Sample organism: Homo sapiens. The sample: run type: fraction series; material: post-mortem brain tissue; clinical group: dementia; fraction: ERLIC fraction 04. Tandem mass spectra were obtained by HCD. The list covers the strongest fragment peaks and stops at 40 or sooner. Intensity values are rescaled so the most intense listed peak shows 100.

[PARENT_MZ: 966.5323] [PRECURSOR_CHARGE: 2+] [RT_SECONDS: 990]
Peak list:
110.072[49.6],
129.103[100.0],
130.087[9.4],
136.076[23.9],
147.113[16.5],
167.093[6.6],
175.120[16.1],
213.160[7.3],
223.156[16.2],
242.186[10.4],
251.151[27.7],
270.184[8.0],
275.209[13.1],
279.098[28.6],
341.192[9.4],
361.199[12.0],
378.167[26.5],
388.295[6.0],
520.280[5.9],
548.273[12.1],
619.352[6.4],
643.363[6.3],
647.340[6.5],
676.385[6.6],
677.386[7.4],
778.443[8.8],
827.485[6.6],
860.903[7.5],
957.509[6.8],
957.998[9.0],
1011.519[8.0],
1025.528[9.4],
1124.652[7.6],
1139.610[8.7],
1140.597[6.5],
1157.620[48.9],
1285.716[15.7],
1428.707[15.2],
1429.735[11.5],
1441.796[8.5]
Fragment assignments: 147.113 is y1 +K, 275.209 is y2 +K, 388.295 is y3 +L, 1157.620 is y10, 1285.716 is y11 +K, 643.363 is y11²⁺, 1441.796 is y13 +GV, 827.485 is y15²⁺ +VL, 279.098 is b2 +YD, 378.167 is b3 +V, 548.273 is b5 +LG, 647.340 is b6 +V, 129.103 is y1-H2O, 130.087 is y1-NH3, 1139.610 is y10-H2O, 520.280 is b10-H2O²⁺, 213.160 is int(VL), 242.186 is int(LK), 270.184 is int(VLG), 136.076 is Y immonium
Assignment: YDVLGVKPNATQEELKK
Probability: 99%
Modifications: none
Chemical formula: C86H142N22O28
Precursor error: +7.1 ppm
Protein: DnaJ homolog subfamily A member 1 (DNAJA1, P31689)
Protein positions: 8-24
Stretches of unproven order: Y1-D2, P8-E14